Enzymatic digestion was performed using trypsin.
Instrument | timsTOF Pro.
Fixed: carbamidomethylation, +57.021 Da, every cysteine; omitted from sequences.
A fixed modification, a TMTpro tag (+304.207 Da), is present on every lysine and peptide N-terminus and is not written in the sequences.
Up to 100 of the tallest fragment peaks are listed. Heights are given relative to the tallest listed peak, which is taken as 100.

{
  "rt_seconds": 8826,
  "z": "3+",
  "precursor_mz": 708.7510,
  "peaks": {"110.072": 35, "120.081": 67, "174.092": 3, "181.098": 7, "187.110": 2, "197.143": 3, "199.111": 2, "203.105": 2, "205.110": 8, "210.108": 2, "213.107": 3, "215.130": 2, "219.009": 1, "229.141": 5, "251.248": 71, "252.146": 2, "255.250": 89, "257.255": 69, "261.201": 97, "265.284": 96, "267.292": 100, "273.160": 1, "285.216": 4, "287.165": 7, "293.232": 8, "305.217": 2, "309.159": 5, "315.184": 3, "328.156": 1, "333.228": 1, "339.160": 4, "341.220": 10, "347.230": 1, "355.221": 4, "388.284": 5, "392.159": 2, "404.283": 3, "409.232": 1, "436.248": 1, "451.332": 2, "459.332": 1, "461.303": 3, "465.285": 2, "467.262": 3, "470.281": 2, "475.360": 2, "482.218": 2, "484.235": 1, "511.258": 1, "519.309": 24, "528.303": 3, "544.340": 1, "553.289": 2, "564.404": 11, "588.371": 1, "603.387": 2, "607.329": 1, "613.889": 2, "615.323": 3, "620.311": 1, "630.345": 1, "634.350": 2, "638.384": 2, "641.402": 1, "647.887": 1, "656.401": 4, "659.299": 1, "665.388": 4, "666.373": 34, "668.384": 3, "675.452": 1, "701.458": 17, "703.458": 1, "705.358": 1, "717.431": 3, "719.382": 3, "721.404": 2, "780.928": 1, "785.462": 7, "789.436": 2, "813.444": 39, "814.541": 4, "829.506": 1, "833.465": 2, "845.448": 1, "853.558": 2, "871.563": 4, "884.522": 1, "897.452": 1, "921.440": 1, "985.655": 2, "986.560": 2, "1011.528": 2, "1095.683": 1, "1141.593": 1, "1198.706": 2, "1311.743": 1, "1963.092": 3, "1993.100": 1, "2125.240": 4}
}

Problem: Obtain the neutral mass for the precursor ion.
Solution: Taking the proton mass 1.00728 off the m/z and then multiplying by 3 gives 2123.231 Da.

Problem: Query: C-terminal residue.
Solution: L/I, leucine or isoleucine.

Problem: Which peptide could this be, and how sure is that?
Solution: VDFFPTEIGLHKL
P(correct): 99%

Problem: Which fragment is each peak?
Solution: y2 at 564.404, y3 at 701.458, y4 at 814.541, y5 at 871.563, y9(2+) at 656.401, b1 at 404.283, b2 at 519.309, b3 at 666.373, b4 at 813.444, b6 at 1011.528, b11(2+) at 780.928, y7-H2O at 1095.683, y9-NH3(2+) at 647.887, a3 at 638.384, immonium H at 110.072, immonium F at 120.081

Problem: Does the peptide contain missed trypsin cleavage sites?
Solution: 1, on the C-terminal side of K12.

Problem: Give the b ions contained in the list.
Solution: b1, b2, b3, b4, b6 and b11.

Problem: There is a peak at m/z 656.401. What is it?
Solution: That's y9(2+) at m/z 656.401, in other words the last 9 residues (PTEIGLHKL), charge 2+.

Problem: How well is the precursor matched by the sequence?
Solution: Computed m/z 708.7498, giving +1.7 ppm error.